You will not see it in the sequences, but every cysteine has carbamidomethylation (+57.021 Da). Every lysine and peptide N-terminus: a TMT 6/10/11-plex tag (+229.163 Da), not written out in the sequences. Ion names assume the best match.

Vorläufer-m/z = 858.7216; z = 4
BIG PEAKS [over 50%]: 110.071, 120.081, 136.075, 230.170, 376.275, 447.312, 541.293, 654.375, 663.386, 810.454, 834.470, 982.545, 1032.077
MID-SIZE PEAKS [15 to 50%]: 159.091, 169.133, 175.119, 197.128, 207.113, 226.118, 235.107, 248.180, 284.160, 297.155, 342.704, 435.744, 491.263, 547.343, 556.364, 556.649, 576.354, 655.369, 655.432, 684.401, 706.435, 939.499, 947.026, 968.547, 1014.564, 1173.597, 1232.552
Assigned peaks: 110.071 -> imm(H), 120.081 -> imm(F), 169.133 -> internal VP-CO, 197.128 -> internal VP, 207.113 -> internal SF-CO, 226.118 -> internal PQ, 230.170 -> whole tag, 235.107 -> internal SF, 284.160 -> internal PVS, 297.155 -> internal PQA, 376.275 -> y(1), 447.312 -> y(2), 491.263 -> b(7)++, 541.293 -> b(3), 556.649 -> b(11)+++, 576.354 -> y(3), 654.375 -> b(4), 655.369 -> b(14)+++, 663.386 -> y(4), 810.454 -> y(5), 834.470 -> b(11)++, 939.499 -> y(6), 947.026 -> b(13)++, 982.545 -> b(14)++, 1032.077 -> b(15)++, 1173.597 -> y(8)
Candidate sequences:
1. SSHLPTEVTEKPQAVPVSFEFSEAK (prob. 0.99)
Modifications: only the fixed ones | Chemical formula: C147[13C]12H250N33[15N]3O47 | Error: -0.6 ppm | Intensity explained: 74% | Bonds covered: 14 of 24 | Protein: Microtubule-associated protein 1B (Map1b, P14873) | Species: Mus musculus

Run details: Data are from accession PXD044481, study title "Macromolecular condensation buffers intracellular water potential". Sample source (organism): Mus musculus. Experimental condition: material: primary lung fibroblasts; tmt channels: control, hypoosmotic, hyperosmotic, low temperature, high temperature (duplicates) mixed in one run. The proteins underwent trypsin digestion. Spectra from Q Exactive, fragmentation method HCD.